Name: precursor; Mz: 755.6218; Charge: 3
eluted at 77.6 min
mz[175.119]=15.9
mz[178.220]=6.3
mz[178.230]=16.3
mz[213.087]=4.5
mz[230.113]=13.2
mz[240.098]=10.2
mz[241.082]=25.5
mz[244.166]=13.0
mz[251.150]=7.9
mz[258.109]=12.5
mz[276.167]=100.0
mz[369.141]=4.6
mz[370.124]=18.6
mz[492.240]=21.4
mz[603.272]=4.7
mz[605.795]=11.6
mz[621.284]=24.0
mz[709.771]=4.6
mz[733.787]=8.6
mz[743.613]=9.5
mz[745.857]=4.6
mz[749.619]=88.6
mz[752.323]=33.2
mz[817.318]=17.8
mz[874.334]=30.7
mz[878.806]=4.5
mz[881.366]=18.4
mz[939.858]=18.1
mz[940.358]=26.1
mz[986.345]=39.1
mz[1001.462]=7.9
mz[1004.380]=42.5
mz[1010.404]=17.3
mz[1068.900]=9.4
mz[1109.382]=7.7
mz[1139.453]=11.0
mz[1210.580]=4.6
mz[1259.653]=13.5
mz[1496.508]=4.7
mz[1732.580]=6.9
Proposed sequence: QEEMNSQQEEEEMETDTR with a sodium ion in place of a proton (+21.982 Da) (unlocalised)
Estimated probability: 0.90
Protein's organism: Mus musculus
Observed mass: 2263.844 Da
Assignments:
mz[175.119]=15.9 <y1>
mz[178.220]=6.3 <?>
mz[178.230]=16.3 <?>
mz[213.087]=4.5 <?>
mz[230.113]=13.2 <a2>
mz[240.098]=10.2 <b2-18>
mz[241.082]=25.5 <b2-17>
mz[244.166]=13.0 <?>
mz[251.150]=7.9 <?>
mz[258.109]=12.5 <b2>
mz[276.167]=100.0 <y2>
mz[369.141]=4.6 <b3-18>
mz[370.124]=18.6 <b3-17>
mz[492.240]=21.4 <y4>
mz[603.272]=4.7 <y5-18>
mz[605.795]=11.6 <?>
mz[621.284]=24.0 <y5>
mz[709.771]=4.6 <y11^2>
mz[733.787]=8.6 <?>
mz[743.613]=9.5 <?>
mz[745.857]=4.6 <?>
mz[749.619]=88.6 <precursor-18^3>
mz[752.323]=33.2 <y6>
mz[817.318]=17.8 <y13^2>
mz[874.334]=30.7 <y14^2>
mz[878.806]=4.5 <?>
mz[881.366]=18.4 <y7>
mz[939.858]=18.1 <y15^2>
mz[940.358]=26.1 <y15^2 iso1>
mz[986.345]=39.1 <?>
mz[1001.462]=7.9 <?>
mz[1004.380]=42.5 <y16^2>
mz[1010.404]=17.3 <y8>
mz[1068.900]=9.4 <y17^2>
mz[1109.382]=7.7 <b9-17>
mz[1139.453]=11.0 <y9>
mz[1210.580]=4.6 <?>
mz[1259.653]=13.5 <?>
mz[1496.508]=4.7 <b12-17>
mz[1732.580]=6.9 <?>

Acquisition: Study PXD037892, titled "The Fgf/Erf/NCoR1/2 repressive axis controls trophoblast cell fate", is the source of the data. Sample origin: Mus musculus. Sample conditions: strain: TSGFP trophoblast stem cell line; material: trophoblast stem cells; genotype: Tbl1x-3xFlag overexpression; treatment: PD0325901; dose: 3 µM; extract: anti-FLAG co-immunoprecipitation of nuclear extract, on-bead digest; method: Orbitrap Fusion Lumos. Digest: trypsin. The data were collected using HCD fragmentation.